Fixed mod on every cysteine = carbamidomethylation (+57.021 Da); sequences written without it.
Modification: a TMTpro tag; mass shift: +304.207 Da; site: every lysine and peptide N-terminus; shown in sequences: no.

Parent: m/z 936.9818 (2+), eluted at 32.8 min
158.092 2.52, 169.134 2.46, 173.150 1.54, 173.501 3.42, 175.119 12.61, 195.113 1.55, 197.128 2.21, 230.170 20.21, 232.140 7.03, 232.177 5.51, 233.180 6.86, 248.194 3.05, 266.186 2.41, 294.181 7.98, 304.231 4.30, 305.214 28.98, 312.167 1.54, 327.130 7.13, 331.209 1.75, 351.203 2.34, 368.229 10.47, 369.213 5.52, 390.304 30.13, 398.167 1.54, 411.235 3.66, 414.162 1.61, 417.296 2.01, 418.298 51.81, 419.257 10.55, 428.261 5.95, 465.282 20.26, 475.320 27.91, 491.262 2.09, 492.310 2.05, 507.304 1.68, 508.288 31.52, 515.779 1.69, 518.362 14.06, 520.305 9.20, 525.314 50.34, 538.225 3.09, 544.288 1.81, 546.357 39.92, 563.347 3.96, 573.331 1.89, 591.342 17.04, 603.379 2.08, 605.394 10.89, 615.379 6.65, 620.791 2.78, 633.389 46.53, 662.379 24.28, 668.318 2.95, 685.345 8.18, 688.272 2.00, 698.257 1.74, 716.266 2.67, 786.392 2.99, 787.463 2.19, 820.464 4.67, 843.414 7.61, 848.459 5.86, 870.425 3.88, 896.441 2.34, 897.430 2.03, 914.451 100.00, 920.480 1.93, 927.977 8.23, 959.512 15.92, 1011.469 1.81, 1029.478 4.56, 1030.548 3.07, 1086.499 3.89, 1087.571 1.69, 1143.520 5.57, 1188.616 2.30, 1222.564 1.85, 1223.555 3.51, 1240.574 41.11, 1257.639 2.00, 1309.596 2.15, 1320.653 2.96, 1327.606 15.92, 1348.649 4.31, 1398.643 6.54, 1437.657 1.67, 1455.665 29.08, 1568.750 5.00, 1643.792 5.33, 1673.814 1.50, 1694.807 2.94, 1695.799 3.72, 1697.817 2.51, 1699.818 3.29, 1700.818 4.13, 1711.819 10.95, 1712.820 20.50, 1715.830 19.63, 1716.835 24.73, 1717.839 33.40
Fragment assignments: 175.119 is y1 +R, 232.140 is y2 +G, 331.209 is y3 +V, 428.261 is y4 +P, 525.314 is y5 +P, 685.345 is y6 +C, 786.392 is y7 +T, 843.414 is y8 +G, 914.451 is y9 +A, 1029.478 is y10 +D, 1086.499 is y11 +G, 1143.520 is y12 +G, 1240.574 is y13 +P, 620.791 is y13(2+), 1327.606 is y14 +S, 1398.643 is y15 +A, 1455.665 is y16 +G, 418.298 is b1 +L, 475.320 is b2 +G, 546.357 is b3 +A, 633.389 is b4 +S, 787.463 is b6 +PG, 959.512 is b8 +GD, 1030.548 is b9 +A, 1087.571 is b10 +G, 1188.616 is b11 +T, 1348.649 is b12 +C, 158.092 is y1-17, 411.235 is y4-17, 508.288 is y5-17, 668.318 is y6-17, 896.441 is y9-18, 897.430 is y9-17, 1011.469 is y10-18, 1222.564 is y13-18, 1223.555 is y13-17, 1309.596 is y14-18, 1437.657 is y16-18, 615.379 is b4-18, 390.304 is a1, 518.362 is a3, 605.394 is a4, 1320.653 is a12, 927.977 is precursor-18(2+), 169.134 is internal PV-28, 195.113 is internal PP, 197.128 is internal PV, 294.181 is internal PPV, 327.130 is internal PGGD, 351.203 is internal PPVG, 398.167 is internal PGGDA, 305.214 is intact tag
Candidate: LGASPGGDAGTCPPVGR 99%
Modified residues: only the fixed ones
Elemental formula: C72[13C]7H130N22[15N]2O26S
Monoisotopic mass: 1871.9484 Da
Precursor mass error: +0.3 ppm
Explained intensity: 67%
Cleavages seen: 16 of 16

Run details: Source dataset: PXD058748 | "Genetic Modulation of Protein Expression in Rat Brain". Sample origin: Rattus norvegicus. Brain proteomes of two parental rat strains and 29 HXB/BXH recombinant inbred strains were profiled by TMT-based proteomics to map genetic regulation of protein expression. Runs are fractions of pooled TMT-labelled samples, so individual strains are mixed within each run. The sample: material: whole brain. The protease used was trypsin. Instrument: Orbitrap Fusion; fragmentation: HCD.